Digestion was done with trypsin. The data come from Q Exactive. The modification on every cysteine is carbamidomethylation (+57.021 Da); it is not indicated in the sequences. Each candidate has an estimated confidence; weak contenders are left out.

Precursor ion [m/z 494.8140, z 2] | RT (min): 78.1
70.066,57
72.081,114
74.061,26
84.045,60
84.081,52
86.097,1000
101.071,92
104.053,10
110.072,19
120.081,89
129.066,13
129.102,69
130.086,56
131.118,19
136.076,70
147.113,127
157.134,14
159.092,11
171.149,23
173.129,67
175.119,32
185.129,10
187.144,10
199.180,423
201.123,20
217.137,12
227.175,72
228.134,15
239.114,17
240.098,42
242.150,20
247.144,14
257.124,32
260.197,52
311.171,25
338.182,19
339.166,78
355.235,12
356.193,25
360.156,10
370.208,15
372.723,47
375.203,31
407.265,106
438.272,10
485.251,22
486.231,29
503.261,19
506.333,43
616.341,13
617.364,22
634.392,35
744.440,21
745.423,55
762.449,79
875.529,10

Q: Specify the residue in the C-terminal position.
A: K, that is, lysine.

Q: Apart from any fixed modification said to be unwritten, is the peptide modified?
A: No.

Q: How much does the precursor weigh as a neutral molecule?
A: 987.613 Da; that is (m/z − 1.00728) times 2.

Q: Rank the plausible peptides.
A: LLQQVFLK
Est. probability: 0.99

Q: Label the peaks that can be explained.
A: 72.081 -> immonium V, 84.045 -> immonium Q-NH3, 84.081 -> immonium K-NH3, 86.097 -> immonium L/I, 101.071 -> immonium Q, 120.081 -> immonium F, 129.102 -> y1-H2O, 130.086 -> y1-NH3, 147.113 -> y1, 199.180 -> a2, 227.175 -> b2, 228.134 -> int(QV), 242.150 -> int(LQ), 247.144 -> int(VF), 257.124 -> int(QQ), 260.197 -> y2, 355.235 -> b3, 356.193 -> int(QQV), 370.208 -> int(LQQ), 375.203 -> int(QVF), 407.265 -> y3, 438.272 -> y7 2+, 503.261 -> int(QQVF), 506.333 -> y4, 617.364 -> y5-NH3, 634.392 -> y5, 745.423 -> y6-NH3, 762.449 -> y6, 875.529 -> y7